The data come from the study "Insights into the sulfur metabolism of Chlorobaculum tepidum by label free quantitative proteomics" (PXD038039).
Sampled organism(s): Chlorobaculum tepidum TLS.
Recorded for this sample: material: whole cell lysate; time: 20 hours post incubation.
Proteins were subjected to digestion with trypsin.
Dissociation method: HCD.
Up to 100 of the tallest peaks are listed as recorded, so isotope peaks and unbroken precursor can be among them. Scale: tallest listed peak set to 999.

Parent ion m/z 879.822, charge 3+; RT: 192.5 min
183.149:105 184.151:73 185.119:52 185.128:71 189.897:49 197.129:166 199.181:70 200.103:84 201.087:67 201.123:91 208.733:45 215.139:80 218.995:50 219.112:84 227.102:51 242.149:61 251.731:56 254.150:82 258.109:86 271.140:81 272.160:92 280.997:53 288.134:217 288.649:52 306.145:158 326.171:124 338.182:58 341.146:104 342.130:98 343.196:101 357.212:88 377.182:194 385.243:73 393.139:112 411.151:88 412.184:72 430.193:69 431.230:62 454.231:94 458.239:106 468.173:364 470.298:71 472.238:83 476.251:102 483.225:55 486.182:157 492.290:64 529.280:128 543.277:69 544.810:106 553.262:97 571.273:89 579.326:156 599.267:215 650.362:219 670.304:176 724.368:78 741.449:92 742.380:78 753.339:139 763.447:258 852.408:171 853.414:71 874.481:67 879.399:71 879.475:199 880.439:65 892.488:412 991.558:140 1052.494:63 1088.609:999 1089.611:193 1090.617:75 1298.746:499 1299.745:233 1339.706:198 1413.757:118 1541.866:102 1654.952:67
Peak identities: 492.290 [y4], 579.326 [y5], 650.362 [y6], 763.447 [y7], 892.488 [y8], 991.558 [y9], 1088.609 [y10], 544.810 [y10^2], 1298.746 [y12], 1541.866 [y14], 1654.952 [y15], 342.130 [b3], 486.182 [b5], 599.267 [b6], 670.304 [b7], 1339.706 [b13], 874.481 [y8-H2O], 411.151 [b4-H2O], 468.173 [b5-H2O], 753.339 [b8-H2O], 852.408 [b9-H2O], 571.273 [a6], 185.128 [internal IA], 197.129 [internal PV], 201.123 [internal TV], 242.149 [internal GIA], 254.150 [internal ATV-H2O], 272.160 [internal ATV], 326.171 [internal DPL], 343.196 [internal GIAT], 357.212 [internal LKD], 385.243 [internal IATV], 470.298 [internal ILKD], 853.414 [b9-H2O isotope], 1089.611 [y10 isotope], 1090.617 [y10 2nd isotope], 1299.745 [y12 isotope]
Proposed sequence: (pyro)-QETSGIATVILKDPLPVELASGLFR
Probability correct: 0.99
Monoisotopic mass: 2636.4425 Da
Taxon: Chlorobaculum tepidum
Order not shown by the fragments: Q1-T3, S4-G5, T8-I10, K12-D13, P14-L15, G22-R25